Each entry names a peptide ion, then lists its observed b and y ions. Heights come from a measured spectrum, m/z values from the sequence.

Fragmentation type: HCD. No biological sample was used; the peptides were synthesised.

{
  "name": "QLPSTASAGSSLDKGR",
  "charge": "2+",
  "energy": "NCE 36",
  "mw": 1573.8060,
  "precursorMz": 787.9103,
  "mz": [175.1190,232.1404,242.1499,339.2027,360.2354,475.2623,489.2542,575.2966,588.3464,618.8126,667.3389,675.3784,723.8810,762.4105,819.4319,890.4690,977.5010,1048.5382,1149.5858,1236.6179,1333.6707],
  "intensity": [0.16,0.11,0.22,0.06,0.89,0.12,0.11,0.16,0.04,0.13,0.61,0.12,0.05,0.17,0.74,0.50,0.96,0.53,0.29,0.27,1.00],
  "label": ["y_1","y_2","b_2","b_3","y_3","y_4","y_10^2","y_12^2","y_5","y_13^2","y_14^2","y_6","y_15^2","y_7","y_8","y_9","y_10","y_11","y_12","y_13","y_14"]
}

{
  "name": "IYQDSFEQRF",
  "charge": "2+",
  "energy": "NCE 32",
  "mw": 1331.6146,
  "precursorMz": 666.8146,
  "mz": [166.0863,277.1547,322.1874,363.6821,405.2133,450.2459,520.2402,528.7409,579.2885,610.2725,726.3569,813.3890,928.4159,1056.4745,1219.5378],
  "intensity": [0.05,0.27,0.12,0.02,0.05,0.39,0.20,0.04,0.33,0.02,0.28,0.79,1.00,0.94,0.22],
  "label": ["y_1","b_2","y_2","y_5^2","b_3","y_3","b_4","y_8^2","y_4","y_9^2","y_5","y_6","y_7","y_8","y_9"]
}

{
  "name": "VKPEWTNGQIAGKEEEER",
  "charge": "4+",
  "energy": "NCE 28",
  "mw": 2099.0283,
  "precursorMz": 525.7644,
  "mz": [175.1190,228.1707,304.1616,320.6763,354.1805,371.2001,410.1958,428.2216,433.2041,438.7065,454.2660,456.7323,474.2251,487.5707,520.7616,530.7671,562.2467,594.7964,623.3071,624.9623,640.3453,667.6606,680.3286,691.2893,730.8524,741.3930,819.3843,823.8921,855.4359,876.4058,888.4134,912.4574,947.4429,1040.5160,1060.5270],
  "intensity": [0.06,0.27,0.11,0.03,0.05,0.03,0.07,0.02,0.04,0.29,0.03,0.06,1.00,0.02,0.03,0.85,0.07,0.08,0.36,0.32,0.05,0.07,0.30,0.16,0.12,0.04,0.02,0.11,0.05,0.11,0.03,0.06,0.09,0.09,0.03],
  "label": ["y_1","b_2","y_2","b_5^2","y_9^3","b_6^2","y_6^2","b_7^2","y_3","y_7^2","b_4","b_8^2","y_8^2","y_13^3","b_9^2","y_9^2","y_4","y_10^2","y_11^2","y_16^3","b_5","y_17^3","y_12^2","y_5","y_13^2","b_6","y_6","y_14^2","b_7","y_7","y_15^2","b_8","y_8","b_9","y_9"]
}